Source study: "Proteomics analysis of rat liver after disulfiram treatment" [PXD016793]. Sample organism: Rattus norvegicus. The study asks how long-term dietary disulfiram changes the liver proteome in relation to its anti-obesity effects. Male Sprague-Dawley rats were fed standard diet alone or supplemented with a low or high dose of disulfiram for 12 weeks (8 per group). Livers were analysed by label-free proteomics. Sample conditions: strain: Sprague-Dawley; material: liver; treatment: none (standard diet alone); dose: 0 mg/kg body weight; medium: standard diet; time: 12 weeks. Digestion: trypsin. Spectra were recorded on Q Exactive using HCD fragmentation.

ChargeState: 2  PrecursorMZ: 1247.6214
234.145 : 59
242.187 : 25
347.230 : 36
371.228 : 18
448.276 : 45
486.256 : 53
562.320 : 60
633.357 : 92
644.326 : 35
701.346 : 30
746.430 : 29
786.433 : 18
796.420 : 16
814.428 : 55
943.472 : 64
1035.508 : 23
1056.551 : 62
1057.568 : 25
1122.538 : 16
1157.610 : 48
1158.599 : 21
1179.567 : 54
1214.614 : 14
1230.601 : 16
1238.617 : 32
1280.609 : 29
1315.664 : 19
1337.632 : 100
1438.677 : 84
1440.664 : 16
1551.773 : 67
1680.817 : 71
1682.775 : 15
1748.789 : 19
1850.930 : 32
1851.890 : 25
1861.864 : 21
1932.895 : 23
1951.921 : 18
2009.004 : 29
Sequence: IKEDGTGIELTGTGSC[Carbamidomethyl]EIANTLSK [firm, 99%]
Error: +0.6 ppm | Share of listed intensity explained: 91% | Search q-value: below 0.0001 | Neutral mass: 2493.228 Da
Peak annotations: y2 (234.145); y3 (347.230); y4 (448.276); y5 (562.320); y6 (633.357); y7 (746.430); y9 (1035.508); y10 (1122.538); y11 (1179.567); y12 (1280.609); y13 (1337.632); y14 (1438.677); y15 (1551.773); y16 (1680.817); y18 (1850.930); y20 (2009.004); b2 (242.187); b3 (371.228); b4 (486.256); b6 (644.326); b7 (701.346); b8 (814.428); b9 (943.472); b10 (1056.551); b11 (1157.610); b12 (1214.614); b13 (1315.664); b17 (1748.789); b18 (1861.864); b19 (1932.895); b8-18 (796.420); a8 (786.433); prec-18^2+ (1238.617)